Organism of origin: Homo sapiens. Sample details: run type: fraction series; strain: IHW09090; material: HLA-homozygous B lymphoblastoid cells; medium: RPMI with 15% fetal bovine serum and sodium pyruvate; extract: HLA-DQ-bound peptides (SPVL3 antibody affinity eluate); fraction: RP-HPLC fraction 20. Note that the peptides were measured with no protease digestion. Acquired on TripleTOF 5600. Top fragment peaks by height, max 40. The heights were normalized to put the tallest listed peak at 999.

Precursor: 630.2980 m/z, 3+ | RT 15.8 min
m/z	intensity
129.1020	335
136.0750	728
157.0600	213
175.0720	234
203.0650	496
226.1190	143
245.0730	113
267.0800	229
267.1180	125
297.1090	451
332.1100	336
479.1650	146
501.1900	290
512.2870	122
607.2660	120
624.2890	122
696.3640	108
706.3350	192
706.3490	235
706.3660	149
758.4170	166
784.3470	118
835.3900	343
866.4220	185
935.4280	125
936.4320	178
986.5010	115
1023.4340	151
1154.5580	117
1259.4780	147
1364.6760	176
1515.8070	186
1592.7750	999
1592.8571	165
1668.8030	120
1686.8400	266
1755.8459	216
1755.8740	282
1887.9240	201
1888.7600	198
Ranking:
  SDEFKVETSNKVLDYD (0.99)
Modified residues: none | Theoretical neutral mass: 1887.8738 Da | Error: -0.9 ppm | Matched intensity: 55% | Protein: Disintegrin and metalloproteinase domain-containing protein 10 (ADAM10, O14672) | Residues: 83-98 | Protein's organism: Homo sapiens
Annotated peaks:
* 297.1090 = y2
* 624.2890 = y5
* 866.4220 = y7
* 1686.8400 = y14
* 203.0650 = b2
* 332.1100 = b3
* 607.2660 = b5
* 706.3350 = b6
* 835.3900 = b7
* 936.4320 = b8
* 1364.6760 = b12
* 1592.7750 = b14
* 1755.8459 = b15
* 1668.8030 = y14-H2O
* 175.0720 = a2
* 136.0750 = imm Y